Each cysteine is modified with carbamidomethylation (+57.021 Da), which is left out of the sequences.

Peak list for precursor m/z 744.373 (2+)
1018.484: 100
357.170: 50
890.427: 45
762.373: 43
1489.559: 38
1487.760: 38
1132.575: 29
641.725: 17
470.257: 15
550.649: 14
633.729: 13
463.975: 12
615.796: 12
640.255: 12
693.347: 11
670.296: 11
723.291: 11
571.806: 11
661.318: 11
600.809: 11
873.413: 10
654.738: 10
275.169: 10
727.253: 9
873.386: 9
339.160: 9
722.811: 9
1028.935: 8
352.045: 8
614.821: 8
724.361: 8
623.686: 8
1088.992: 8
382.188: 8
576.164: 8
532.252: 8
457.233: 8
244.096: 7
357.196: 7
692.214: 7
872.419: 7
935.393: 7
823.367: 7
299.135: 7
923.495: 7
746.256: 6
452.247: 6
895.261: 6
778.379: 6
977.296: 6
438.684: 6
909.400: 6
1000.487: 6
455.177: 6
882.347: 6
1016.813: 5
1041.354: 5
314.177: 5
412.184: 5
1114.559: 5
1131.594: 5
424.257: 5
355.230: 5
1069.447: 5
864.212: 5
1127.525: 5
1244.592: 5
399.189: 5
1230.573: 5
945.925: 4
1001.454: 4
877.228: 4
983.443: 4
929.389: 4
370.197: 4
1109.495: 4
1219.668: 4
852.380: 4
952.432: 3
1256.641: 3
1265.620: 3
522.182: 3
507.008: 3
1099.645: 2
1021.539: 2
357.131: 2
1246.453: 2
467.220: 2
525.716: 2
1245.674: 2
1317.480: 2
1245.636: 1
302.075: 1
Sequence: NEIIQQTEQQTR
Match confidence: 99%
Molecular formula: C60H102N20O24
Bonds covered: 6 of 11
Protein: Coiled-coil domain-containing protein 27 (Ccdc27, Q3V036)
Measured neutral mass: 1486.731 Da
Fragment matches:
- b2, 244.096
- b3-H2O, 339.160
- int. IIQ, 355.230
- b3, 357.170
- b4-H2O, 452.247
- b4, 470.257
- y5, 661.318
- y6, 762.373
- y7-H2O, 872.419
- y7-NH3, 873.413
- y7, 890.427
- y8-H2O, 1000.487
- y8-NH3, 1001.454
- y8, 1018.484
- y9-NH3, 1114.559
- y9, 1131.594

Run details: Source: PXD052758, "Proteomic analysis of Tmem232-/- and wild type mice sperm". Sample source (organism): Mus musculus. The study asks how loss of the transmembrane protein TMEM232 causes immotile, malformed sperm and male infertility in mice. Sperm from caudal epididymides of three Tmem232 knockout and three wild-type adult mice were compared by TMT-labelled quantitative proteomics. Enzyme used for proteolysis: trypsin. The mass spectrometer was timsTOF Pro. Multiply charged fragments may be listed at their singly charged m/z, since the data were charge-deconvoluted.